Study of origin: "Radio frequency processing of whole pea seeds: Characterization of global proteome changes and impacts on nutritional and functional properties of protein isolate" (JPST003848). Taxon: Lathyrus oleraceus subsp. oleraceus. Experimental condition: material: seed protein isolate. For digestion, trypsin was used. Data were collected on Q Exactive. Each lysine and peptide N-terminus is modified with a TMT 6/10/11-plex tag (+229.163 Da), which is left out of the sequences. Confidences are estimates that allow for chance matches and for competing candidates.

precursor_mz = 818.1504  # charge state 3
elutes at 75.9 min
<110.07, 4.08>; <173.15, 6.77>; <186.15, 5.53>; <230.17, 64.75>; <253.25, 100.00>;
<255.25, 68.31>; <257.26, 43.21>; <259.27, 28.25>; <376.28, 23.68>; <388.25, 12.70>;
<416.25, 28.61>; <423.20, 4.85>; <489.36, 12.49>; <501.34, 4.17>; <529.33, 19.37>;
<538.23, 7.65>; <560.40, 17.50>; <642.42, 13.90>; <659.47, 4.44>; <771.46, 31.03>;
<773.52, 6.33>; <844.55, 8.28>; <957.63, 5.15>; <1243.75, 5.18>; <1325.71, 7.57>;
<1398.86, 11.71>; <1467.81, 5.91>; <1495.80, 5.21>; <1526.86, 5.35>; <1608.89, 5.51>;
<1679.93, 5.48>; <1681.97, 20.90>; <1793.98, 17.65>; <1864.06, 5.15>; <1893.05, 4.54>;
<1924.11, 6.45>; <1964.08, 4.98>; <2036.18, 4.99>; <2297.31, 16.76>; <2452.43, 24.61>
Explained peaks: intact tag at 230.17; b4 at 771.46; b1 at 416.25; p at 2452.43; y1 at 376.28; y14 at 1681.97; b2 at 529.33; b14 at 1793.98; y3 at 560.40; b3 at 642.42; a1 at 388.25; y2 at 489.36; y11 at 1398.86; y6 at 844.55; b9 at 1325.71; y16 at 1924.11; y5 at 773.52; a11 at 1467.81; b12 at 1608.89; b13 at 1679.93; b11 at 1495.80; y7 at 957.63; b16 at 1964.08; b15 at 1893.05; y4 at 659.47; a2 at 501.34
Likeliest peptide: WILEPADRDAVLANVALK (99%)
PTMs: only the fixed ones
Error: +1.6 ppm
Bond coverage: 13 of 17
Source protein: Annexin (KIW84_044884, A0A9D4XMD3)
Species: Pisum sativum
Measured neutral mass: 2451.429 Da
Residues whose order the peaks leave open: P5-D7, R8-D9, A10-V11